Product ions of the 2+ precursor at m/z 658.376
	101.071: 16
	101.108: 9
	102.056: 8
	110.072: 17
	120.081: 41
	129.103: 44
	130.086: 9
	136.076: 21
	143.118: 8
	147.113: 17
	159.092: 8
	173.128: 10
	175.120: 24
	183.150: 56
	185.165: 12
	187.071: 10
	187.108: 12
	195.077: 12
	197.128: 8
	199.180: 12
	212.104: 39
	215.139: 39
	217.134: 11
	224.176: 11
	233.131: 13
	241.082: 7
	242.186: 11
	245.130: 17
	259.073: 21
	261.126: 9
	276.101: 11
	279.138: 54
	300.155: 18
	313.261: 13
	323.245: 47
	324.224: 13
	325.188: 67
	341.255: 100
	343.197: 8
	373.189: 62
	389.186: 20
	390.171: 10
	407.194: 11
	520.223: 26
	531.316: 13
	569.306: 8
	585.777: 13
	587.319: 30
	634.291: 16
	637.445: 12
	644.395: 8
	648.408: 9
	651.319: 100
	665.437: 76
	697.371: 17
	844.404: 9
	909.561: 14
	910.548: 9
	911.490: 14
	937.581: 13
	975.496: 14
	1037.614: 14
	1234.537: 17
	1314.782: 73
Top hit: KLVPNIPFQM[Oxidation]L
Assignment confidence: 0.99
Mods: oxidation on M10
Calculated monoisotopic mass: 1314.7370 Da
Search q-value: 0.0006
Protein match: Pyruvate carboxylase (SMACR_05967, A0A8S8ZUM7)
Residues: 605-615
Organism: Sordaria macrospora
Precursor neutral mass: 1314.737 Da
Cleavage: one end was not made by the enzyme
Stretches of unproven order: K1-L2, P4-I6, P7-F8, M10-L11
Matched peaks: immonium Q at 101.071; a1 at 101.108; immonium F at 120.081; y2-CH4SO at 215.139; b2-H2O at 224.176; b2 at 242.186; y2-H2O at 261.126; y2 at 279.138; a3 at 313.261; b3-H2O at 323.245; b3-NH3 at 324.224; internal PNI at 325.188; b3 at 341.255; y3-CH4SO at 343.197; internal PFQ at 373.189; y3-H2O at 389.186; y3-NH3 at 390.171; y3 at 407.194; internal PFQM[Oxidation] at 520.223; internal PNIPF at 569.306; y5-CH4SO at 587.319; y5-NH3 at 634.291; a6 at 637.445; b6-NH3 at 648.408; y5 at 651.319; b6 at 665.437; internal PNIPFQ at 697.371; b8 at 909.561; y8 at 975.496; b9 at 1037.614

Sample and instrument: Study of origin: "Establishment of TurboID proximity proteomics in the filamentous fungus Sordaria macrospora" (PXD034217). The sample was taken from Sordaria macrospora. Conditions of this sample: material: mycelium; medium: Sordaria Westergaard's medium with 50 nM biotin and 40 mg/L arginine; time: 4 days growth; treatment: biotin boost 10 µM, 30 min; extract: biotin affinity purification (Strep-Tactin). Proteins were proteolysed with trypsin. The experiment used Q Exactive HF as its mass spectrometer. The software merged each recognised isotope cluster into one peak at charge 1.